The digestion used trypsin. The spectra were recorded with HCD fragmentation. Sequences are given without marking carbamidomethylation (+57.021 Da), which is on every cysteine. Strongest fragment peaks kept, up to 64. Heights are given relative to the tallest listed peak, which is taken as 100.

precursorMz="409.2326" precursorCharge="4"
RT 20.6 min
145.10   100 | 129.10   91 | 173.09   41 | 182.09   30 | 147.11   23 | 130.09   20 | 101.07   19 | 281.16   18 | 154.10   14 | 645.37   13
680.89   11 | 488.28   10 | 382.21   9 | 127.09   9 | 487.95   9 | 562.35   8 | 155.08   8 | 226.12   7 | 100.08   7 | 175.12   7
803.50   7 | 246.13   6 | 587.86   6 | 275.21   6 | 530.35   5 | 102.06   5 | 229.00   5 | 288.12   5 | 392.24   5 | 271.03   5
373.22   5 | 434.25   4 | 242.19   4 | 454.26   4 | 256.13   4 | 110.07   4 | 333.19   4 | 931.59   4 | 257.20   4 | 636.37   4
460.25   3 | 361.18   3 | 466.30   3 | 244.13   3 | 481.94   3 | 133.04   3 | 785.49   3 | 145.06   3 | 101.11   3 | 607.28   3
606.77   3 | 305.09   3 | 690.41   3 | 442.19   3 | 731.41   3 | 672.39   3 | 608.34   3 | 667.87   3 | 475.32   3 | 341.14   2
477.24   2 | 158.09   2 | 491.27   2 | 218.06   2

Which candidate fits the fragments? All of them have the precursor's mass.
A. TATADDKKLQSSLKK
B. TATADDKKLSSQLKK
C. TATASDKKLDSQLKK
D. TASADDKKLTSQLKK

A. How many b and y ions match? 17 for A, 15 for B, 8 for C and 5 for D.

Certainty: almost certain
What each peak is: 101.07 -> Imm-Q, 101.11 -> Imm-K, 129.10 -> y1-H2O, 130.09 -> y1-NH3, 145.10 -> a2, 147.11 -> y1, 155.08 -> b2-H2O, 173.09 -> b2, 242.19 -> KL internal, 244.13 -> DK internal, 256.13 -> b3-H2O, 257.20 -> y2-H2O, 275.21 -> y2, 288.12 -> TAD internal, 392.24 -> y10^3+, 442.19 -> b5-H2O, 454.26 -> y12^3+, 466.30 -> y8^2+, 475.32 -> y4, 487.95 -> y13^3+, 488.28 -> y13^3+ 13C, 530.35 -> y9^2+, 562.35 -> y5, 587.86 -> y10^2+, 636.37 -> y11-H2O^2+, 645.37 -> y11^2+, 680.89 -> y12^2+, 690.41 -> y6, 731.41 -> y13^2+, 785.49 -> y7-H2O, 803.50 -> y7, 931.59 -> y8